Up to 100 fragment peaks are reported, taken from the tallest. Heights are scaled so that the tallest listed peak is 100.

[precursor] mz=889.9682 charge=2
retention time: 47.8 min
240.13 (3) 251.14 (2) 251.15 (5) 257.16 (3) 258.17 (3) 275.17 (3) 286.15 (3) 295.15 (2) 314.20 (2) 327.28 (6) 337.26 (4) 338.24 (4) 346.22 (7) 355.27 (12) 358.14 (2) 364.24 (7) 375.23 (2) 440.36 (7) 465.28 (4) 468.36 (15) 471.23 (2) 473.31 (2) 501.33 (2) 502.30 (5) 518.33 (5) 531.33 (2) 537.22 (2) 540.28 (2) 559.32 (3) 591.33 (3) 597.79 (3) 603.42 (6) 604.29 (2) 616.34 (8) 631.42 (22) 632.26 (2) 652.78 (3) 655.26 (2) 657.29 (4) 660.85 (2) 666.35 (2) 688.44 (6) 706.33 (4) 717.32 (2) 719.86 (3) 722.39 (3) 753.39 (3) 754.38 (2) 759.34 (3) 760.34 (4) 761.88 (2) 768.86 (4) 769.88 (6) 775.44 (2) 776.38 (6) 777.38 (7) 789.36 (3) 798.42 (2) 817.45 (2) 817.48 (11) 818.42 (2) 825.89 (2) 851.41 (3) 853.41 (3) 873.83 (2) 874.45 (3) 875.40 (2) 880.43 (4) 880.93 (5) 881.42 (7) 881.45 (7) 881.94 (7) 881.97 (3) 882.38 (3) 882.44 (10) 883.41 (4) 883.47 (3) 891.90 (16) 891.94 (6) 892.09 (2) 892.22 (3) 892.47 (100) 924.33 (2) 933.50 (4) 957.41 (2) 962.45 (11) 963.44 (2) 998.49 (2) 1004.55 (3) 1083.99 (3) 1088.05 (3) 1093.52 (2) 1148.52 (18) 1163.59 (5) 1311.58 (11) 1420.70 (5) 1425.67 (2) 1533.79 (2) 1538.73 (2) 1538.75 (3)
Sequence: KIIIYGEWC(cam)GGNIQK
Probability: 99%
Theoretical neutral mass: 1777.9185 Da; Mass error: +1.9 ppm; Share of listed intensity explained: 32%; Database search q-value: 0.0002; Observed mass: 1777.922 Da; Order not fixed by the main ion series: K1-I3, N12-I13, Q14-K15
Ions assigned:
ion	m/z
y2	275.17
a3	327.28
b3-H2O	337.26
b3-NH3	338.24
b3	355.27
a4	440.36
b4	468.36
y4	502.30
y5	559.32
a5	603.42
y6	616.34
b5	631.42
b6	688.44
y7-NH3	759.34
y7	776.38
b7	817.48
precursor-NH3^2+	881.45
y8	962.45
y10	1148.52
b9	1163.59
y11	1311.58

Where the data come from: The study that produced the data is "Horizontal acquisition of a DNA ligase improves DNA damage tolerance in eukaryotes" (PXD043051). The material is from Adineta vaga. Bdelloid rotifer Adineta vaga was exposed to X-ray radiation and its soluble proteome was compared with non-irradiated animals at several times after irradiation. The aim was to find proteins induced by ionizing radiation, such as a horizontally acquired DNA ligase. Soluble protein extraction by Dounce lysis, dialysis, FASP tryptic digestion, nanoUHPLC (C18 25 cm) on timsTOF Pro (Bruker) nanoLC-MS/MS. Conditions of this sample: material: whole animal soluble protein extract. The peptides result from digestion with trypsin. Instrument for these spectra: timsTOF Pro.